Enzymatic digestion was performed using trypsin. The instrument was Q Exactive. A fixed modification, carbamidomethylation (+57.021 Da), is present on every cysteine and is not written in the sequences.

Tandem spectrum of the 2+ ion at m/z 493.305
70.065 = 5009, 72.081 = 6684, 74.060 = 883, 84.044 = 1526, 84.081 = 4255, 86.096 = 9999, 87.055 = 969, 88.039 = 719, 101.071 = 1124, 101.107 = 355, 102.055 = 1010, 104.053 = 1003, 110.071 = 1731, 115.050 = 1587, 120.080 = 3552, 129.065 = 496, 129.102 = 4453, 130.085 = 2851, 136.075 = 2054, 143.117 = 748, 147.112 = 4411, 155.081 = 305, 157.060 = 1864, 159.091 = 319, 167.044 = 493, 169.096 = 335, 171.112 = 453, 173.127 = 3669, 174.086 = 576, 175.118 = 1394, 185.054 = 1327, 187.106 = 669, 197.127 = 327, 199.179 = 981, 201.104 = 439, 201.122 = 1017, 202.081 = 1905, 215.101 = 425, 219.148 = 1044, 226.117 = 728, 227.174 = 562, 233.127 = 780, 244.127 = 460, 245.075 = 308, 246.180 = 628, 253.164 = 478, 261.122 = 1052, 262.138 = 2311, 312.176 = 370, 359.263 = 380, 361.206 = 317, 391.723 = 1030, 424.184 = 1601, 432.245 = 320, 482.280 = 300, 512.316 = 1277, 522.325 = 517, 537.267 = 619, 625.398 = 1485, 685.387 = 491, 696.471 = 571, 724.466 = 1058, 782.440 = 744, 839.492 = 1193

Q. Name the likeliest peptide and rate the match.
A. LRIEIVDK, probability 0.98

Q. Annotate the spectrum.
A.
immonium L/I: 86.096
immonium V: 72.081
y1-H2O+: 129.102
y1+: 147.112
immonium K-NH3: 84.081
y1-NH3+: 130.085
y2+: 262.138
immonium E-H2O: 84.044
b5+: 625.398
b4+: 512.316
b7+: 839.492
b6+: 724.466
immonium E: 102.055
immonium D: 88.039
a6+: 696.471
b2-NH3+: 253.164
y2-H2O+: 244.127
immonium K: 101.107
y3+: 361.206

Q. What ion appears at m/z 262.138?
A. Peak at m/z 262.138, assigned y2+: the last 2 residues (DK), charge 1+.

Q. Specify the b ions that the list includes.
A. b4, b5, b6 and b7.

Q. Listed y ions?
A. y1, y2 and y3.